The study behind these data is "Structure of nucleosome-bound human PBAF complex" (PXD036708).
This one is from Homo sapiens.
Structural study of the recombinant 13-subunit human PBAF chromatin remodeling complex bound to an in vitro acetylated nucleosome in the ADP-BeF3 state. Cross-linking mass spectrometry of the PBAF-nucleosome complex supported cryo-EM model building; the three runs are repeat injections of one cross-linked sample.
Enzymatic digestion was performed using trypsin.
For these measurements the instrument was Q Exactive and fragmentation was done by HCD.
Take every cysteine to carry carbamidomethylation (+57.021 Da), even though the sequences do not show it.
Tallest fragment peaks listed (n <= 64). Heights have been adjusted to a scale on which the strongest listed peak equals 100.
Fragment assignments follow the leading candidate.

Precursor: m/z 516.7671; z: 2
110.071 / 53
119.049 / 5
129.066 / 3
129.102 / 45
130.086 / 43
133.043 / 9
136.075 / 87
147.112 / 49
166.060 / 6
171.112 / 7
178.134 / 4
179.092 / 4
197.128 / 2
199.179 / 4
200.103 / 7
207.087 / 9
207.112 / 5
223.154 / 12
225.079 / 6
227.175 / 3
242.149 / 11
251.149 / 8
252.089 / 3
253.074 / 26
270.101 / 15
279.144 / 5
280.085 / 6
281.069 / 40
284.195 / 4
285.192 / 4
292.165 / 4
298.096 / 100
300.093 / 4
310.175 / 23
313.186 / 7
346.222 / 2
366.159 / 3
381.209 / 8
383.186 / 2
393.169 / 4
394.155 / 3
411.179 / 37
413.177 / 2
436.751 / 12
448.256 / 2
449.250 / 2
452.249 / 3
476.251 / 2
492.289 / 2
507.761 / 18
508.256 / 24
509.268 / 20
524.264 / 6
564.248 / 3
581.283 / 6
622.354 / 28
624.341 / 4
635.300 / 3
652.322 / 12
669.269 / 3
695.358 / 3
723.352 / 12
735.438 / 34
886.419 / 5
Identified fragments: 147.112 -> y1; 310.175 -> y2; 381.209 -> y3; 452.249 -> y4; 509.268 -> y5; 622.354 -> y6; 735.438 -> y7; 436.751 -> y8^2; 298.096 -> b2; 411.179 -> b3; 524.264 -> b4; 581.283 -> b5; 652.322 -> b6; 723.352 -> b7; 886.419 -> b8; 129.102 -> y1-18; 130.086 -> y1-17; 292.165 -> y2-18; 280.085 -> b2-18; 393.169 -> b3-18; 133.043 -> a1; 270.101 -> a2; 383.186 -> a3; 695.358 -> a7; 507.761 -> precursor-18^2; 508.256 -> precursor-17^2; 129.066 -> internal GA; 171.112 -> internal LG; 199.179 -> internal IL-28; 200.103 -> internal GAA; 223.154 -> internal HI-28; 227.175 -> internal IL; 242.149 -> internal LGA; 251.149 -> internal HI; 284.195 -> internal ILG; 313.186 -> internal LGAA; 110.071 -> imm. H; 136.075 -> imm. Y
Leading candidate: CHILGAAYK
Probability: 0.99
Other contenders: -
Cleavages seen: 8 of 8
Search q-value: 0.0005
Precursor neutral mass: 1031.520 Da
Cleavage: one end was not made by the enzyme
Stretches of unproven order: none